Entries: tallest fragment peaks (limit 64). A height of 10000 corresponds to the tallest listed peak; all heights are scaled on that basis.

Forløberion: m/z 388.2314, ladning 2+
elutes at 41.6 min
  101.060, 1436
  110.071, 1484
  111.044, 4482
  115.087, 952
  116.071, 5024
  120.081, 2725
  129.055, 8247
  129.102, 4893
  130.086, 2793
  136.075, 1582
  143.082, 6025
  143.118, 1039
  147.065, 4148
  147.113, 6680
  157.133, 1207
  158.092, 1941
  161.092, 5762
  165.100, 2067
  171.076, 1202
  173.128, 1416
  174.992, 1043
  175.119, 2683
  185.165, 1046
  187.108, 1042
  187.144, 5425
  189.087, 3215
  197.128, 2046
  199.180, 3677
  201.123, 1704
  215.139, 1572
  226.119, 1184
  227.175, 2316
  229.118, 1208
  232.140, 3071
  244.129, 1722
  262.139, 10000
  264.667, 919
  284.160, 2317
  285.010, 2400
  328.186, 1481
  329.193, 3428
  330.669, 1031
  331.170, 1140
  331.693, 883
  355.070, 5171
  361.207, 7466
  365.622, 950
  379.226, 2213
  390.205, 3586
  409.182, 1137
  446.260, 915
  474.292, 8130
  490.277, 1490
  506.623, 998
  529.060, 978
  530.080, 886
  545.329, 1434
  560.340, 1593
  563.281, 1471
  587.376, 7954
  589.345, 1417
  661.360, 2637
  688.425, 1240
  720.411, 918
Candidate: STLLVDK [firm, 99%]
Calculated mass: 774.4487 Da
Intensity explained: 38%
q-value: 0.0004
Organism: Chlamydomonas reinhardtii
Order taken from the database: none
What each peak is:
  101.060, 1436 = ?
  110.071, 1484 = ?
  111.044, 4482 = ?
  115.087, 952 = ?
  116.071, 5024 = ?
  120.081, 2725 = ?
  129.055, 8247 = ?
  129.102, 4893 = y1-H2O
  130.086, 2793 = y1-NH3
  136.075, 1582 = ?
  143.082, 6025 = ?
  143.118, 1039 = ?
  147.065, 4148 = ?
  147.113, 6680 = y1
  157.133, 1207 = ?
  158.092, 1941 = ?
  161.092, 5762 = a2
  165.100, 2067 = ?
  171.076, 1202 = b2-H2O
  173.128, 1416 = ?
  174.992, 1043 = ?
  175.119, 2683 = ?
  185.165, 1046 = ?
  187.108, 1042 = ?
  187.144, 5425 = ?
  189.087, 3215 = b2
  197.128, 2046 = ?
  199.180, 3677 = ?
  201.123, 1704 = ?
  215.139, 1572 = ?
  226.119, 1184 = ?
  227.175, 2316 = ?
  229.118, 1208 = ?
  232.140, 3071 = ?
  244.129, 1722 = y2-H2O
  262.139, 10000 = y2
  264.667, 919 = ?
  284.160, 2317 = b3-H2O
  285.010, 2400 = ?
  328.186, 1481 = LVD internal
  329.193, 3428 = ?
  330.669, 1031 = ?
  331.170, 1140 = ?
  331.693, 883 = ?
  355.070, 5171 = ?
  361.207, 7466 = y3
  365.622, 950 = ?
  379.226, 2213 = precursor-H2O²⁺
  390.205, 3586 = ?
  409.182, 1137 = ?
  446.260, 915 = ?
  474.292, 8130 = y4
  490.277, 1490 = ?
  506.623, 998 = ?
  529.060, 978 = ?
  530.080, 886 = ?
  545.329, 1434 = ?
  560.340, 1593 = ?
  563.281, 1471 = ?
  587.376, 7954 = y5
  589.345, 1417 = ?
  661.360, 2637 = ?
  688.425, 1240 = y6
  720.411, 918 = ?

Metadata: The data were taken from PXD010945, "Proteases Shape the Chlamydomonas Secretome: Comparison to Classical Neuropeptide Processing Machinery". Sample source (organism): Chlamydomonas reinhardtii. Sample details: material: soluble secretome of mating gametes; extract: SDS-PAGE gel slice, tryptic digest. Digested with trypsin. Mass spectrometer used: Orbitrap Fusion.